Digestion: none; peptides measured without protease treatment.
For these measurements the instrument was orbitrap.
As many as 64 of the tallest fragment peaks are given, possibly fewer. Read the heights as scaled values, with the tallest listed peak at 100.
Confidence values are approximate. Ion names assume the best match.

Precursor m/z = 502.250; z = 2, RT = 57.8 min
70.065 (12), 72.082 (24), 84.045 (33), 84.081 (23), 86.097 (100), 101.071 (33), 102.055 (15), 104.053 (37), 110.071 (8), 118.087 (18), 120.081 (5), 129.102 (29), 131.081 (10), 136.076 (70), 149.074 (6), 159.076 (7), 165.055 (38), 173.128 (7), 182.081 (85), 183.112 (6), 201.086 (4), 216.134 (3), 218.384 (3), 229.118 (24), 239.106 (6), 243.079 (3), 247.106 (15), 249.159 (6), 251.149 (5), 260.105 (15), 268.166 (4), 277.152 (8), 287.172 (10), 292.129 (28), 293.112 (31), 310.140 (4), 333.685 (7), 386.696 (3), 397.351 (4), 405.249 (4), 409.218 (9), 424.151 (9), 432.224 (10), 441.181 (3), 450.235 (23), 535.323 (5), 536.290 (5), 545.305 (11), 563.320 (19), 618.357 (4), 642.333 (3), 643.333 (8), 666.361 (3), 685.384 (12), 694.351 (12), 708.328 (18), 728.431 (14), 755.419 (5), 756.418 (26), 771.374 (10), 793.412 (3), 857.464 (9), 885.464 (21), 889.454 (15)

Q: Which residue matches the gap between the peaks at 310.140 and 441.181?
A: They sit 131.041 apart, and that matches methionine (M) (residue mass 131.040).

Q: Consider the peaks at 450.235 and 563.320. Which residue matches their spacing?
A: gap=113.085; residue=leucine or isoleucine (L/I); residue mass=113.084

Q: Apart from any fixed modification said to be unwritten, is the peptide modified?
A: No, there is none to report.

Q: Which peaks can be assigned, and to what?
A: 182.081 [y1 +Y], 310.140 [y2 +Q], 441.181 [y3 +M], 159.076 [b2 +AS], 287.172 [b3 +K], 450.235 [b4 +Y], 563.320 [b5 +I], 292.129 [y2-H2O], 293.112 [y2-NH3], 424.151 [y3-NH3], 432.224 [b4-H2O], 545.305 [b5-H2O], 131.081 [a2], 535.323 [a5], 216.134 [internal SK], 260.105 [internal MQ], 405.249 [internal KYI], 536.290 [internal KYIM], 84.045 [imm(Q-NH3)], 84.081 [imm(K-NH3)], 86.097 [imm(L/I)], 101.071 [imm(Q)], 104.053 [imm(M)], 136.076 [imm(Y)]

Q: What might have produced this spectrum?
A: ASKYIMQY 0.99